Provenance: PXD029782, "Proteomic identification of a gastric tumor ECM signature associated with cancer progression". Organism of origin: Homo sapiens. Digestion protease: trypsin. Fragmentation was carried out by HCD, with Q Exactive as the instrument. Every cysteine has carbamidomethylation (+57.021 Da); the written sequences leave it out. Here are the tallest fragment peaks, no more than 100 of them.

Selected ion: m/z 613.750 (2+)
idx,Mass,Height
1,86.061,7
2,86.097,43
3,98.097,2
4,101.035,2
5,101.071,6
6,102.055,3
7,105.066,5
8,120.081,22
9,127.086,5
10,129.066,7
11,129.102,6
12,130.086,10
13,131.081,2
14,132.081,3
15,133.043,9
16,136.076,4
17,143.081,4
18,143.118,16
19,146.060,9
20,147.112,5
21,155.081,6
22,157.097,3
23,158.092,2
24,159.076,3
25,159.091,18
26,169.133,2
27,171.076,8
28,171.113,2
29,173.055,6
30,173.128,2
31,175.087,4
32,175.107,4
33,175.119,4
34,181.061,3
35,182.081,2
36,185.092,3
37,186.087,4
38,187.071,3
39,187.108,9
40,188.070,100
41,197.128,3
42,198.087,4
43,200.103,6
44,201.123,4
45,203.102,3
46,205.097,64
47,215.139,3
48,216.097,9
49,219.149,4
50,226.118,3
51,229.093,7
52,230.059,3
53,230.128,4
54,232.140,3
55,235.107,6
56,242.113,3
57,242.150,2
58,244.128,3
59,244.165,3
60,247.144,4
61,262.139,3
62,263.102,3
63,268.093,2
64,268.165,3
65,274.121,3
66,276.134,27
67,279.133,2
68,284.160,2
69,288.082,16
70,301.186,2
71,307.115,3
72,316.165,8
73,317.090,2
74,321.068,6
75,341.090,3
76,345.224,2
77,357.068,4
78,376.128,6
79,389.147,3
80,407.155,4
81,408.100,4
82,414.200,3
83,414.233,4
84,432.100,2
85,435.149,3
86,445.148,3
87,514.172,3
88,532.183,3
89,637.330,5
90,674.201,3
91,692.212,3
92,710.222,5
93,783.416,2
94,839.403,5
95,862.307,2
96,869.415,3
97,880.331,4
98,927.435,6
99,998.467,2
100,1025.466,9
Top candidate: SQCCSSLGAAW
Estimated probability: 99%
Could also be: nothing close
Mods: only the fixed ones
Theoretical neutral mass: 1225.4856 Da
Matched intensity: 31%
Bonds covered: 6 of 10
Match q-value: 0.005
Protein: Fibrillin-1 (FBN1, P35555)
Location: 873-883
Peptide ends: one end was not made by the enzyme
Order not fixed by the main ion series: S1-Q2, C4-S6, L7-G8
What each peak is: 205.097 y1+; 276.134 y2+; 216.097 b2+; 376.128 b3+; 710.222 b6+; 880.331 b8+; 198.087 b2-H2O+; 692.212 b6-H2O+; 200.103 int(GAA); 242.150 int(LGA); 408.100 int(CCS); 86.097 immonium L/I; 101.071 immonium Q; 133.043 immonium C(cam); 159.091 immonium W